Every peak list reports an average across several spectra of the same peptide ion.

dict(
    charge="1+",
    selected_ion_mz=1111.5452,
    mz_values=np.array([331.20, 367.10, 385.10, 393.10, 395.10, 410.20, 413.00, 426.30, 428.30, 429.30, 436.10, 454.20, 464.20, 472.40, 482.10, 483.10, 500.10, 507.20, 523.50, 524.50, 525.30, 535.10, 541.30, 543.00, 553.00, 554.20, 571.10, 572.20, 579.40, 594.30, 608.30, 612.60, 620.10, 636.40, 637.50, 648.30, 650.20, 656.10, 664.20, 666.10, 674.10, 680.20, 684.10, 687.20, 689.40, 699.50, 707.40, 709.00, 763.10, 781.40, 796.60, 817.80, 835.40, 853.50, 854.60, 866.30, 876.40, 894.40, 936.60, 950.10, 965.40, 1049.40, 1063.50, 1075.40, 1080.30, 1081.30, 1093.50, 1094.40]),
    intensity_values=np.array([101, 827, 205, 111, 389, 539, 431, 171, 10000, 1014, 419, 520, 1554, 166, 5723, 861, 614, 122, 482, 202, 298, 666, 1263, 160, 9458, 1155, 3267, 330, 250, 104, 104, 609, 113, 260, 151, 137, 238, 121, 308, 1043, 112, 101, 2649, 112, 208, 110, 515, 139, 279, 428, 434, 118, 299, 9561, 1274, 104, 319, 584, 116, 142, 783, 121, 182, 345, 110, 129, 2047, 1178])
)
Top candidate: C(pyrocam)DGPSALPLAK
Est. probability: 99%
Modified residues: cyclised carbamidomethylation on C1 | Cleavages seen: 3 of 10 | Species: Escherichia coli
Annotated peaks: 428.30 = y4+, 429.30 = y4+ M+1, 482.10 = b5-H2O+, 483.10 = b5-H2O+ M+1, 541.30 = y5+, 553.00 = b6-H2O+, 571.10 = b6+, 572.20 = b6+ M+1, 666.10 = b7-H2O+, 684.10 = b7+, 853.50 = y9+, 854.60 = y9+ M+1, 876.40 = b9-H2O+, 1093.50 = prec-H2O+

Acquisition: The biological material was derived from Escherichia coli. The method of fragmentation was CID. Fragment m/z values are accurate only to about 0.5.